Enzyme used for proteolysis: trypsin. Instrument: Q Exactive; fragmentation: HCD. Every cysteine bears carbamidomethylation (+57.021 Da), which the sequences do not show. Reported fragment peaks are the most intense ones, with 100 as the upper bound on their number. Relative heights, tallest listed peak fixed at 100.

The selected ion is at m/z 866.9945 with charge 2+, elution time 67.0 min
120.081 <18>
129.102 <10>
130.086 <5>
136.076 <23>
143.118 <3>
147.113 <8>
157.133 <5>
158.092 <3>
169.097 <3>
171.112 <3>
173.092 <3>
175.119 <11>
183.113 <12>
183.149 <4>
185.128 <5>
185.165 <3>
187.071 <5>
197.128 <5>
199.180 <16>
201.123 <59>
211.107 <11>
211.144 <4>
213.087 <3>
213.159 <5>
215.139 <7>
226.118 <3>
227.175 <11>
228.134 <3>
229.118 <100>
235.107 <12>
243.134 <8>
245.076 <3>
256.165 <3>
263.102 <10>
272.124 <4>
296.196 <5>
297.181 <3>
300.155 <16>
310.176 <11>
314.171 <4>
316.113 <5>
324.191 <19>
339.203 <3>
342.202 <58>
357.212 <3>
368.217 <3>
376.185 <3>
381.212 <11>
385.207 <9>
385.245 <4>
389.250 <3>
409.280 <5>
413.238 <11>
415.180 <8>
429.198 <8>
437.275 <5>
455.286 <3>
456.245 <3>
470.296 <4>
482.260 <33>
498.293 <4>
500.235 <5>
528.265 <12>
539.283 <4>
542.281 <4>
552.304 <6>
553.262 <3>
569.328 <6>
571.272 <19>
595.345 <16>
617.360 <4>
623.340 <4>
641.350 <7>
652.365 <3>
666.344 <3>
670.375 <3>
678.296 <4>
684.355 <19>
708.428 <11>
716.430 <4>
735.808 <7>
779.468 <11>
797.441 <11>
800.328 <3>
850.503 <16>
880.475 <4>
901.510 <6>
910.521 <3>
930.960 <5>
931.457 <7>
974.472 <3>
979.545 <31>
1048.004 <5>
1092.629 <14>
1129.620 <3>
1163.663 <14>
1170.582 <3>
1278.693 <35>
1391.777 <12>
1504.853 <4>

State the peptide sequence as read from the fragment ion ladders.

With a charge of 2+, the precursor at m/z 866.9945 amounts to 1731.974 Da as a neutral molecule.

Starting from water plus a proton (19.018), the y series reads from the C-terminus:
y1 147.113: +128.095 = K
y2 310.176: +163.063 = Y
y3 381.212: +71.036 = A
y4 482.260: +101.048 = T
y5 595.345: +113.085 = L/I
y6 708.428: +113.083 = L/I
y7 779.468: +71.040 = A
y8 850.503: +71.035 = A
y9 979.545: +129.042 = E
y10 1092.629: +113.084 = L/I
y11 1163.663: +71.034 = A
y12 1278.693: +115.030 = D
y13 1391.777: +113.084 = L/I
y14 1504.853: +113.076 = L/I
From: last y ion; to: whole peptide (MH+); difference: 228.13 = possibly D + L/I, or E + V (order not shown)

b series, read from the N-terminus, starting from a proton (1.007):
b2 229.118: +228.111 = possibly D + L/I, or E + V, or M + P (order not shown)
b3 342.202: +113.084 = L/I
b4 455.286: +113.084 = L/I
b? 641.350: +186.064 = possibly W, or A + D, or E + G (order not shown)

From these steps alone: {228.111}LLDALEAALLTAYK. L stands for leucine or isoleucine, which have the same mass.

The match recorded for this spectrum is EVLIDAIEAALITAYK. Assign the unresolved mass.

- EV: calculated 228.111, observed 228.111
The peptide's calculated mass is 1731.966 Da.

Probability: 0.99
Peak assignments: b(2) 229.118, a(2) 201.123, b(3) 342.202, y(12) 1278.693, y(4) 482.260, y(9) 979.545, immonium Y 136.076, b(3)-H2O 324.191, int. LI-CO 199.180, y(5) 595.345, y(8) 850.503, int. IDA 300.155, y(11) 1163.663, y(10) 1092.629, int. AY 235.107, y(13) 1391.777, y(7) 779.468, y(3) 381.212, b(2)-H2O 211.107, int. LI 227.175, int. LIDA 413.238, y(2) 310.176, y(6) 708.428, y(1)-H2O 129.102, int. AIEA 385.207, int. IE 243.134, y(1) 147.113, int. DAIE 429.198, int. IT 215.139, b(6) 641.350, b(5)-H2O 552.304, int. VL 213.159, y(1)-NH3 130.086, b(4)-H2O 437.275, int. DA 187.071, int. AI 185.128, int. AI-CO 157.133, int. IT-H2O 197.128, int. AIE 314.171, b(6)-H2O 623.340, y(14) 1504.853, int. EAA 272.124, int. AAL 256.165, b(4) 455.286, int. VL-CO 185.165, int. TA 173.092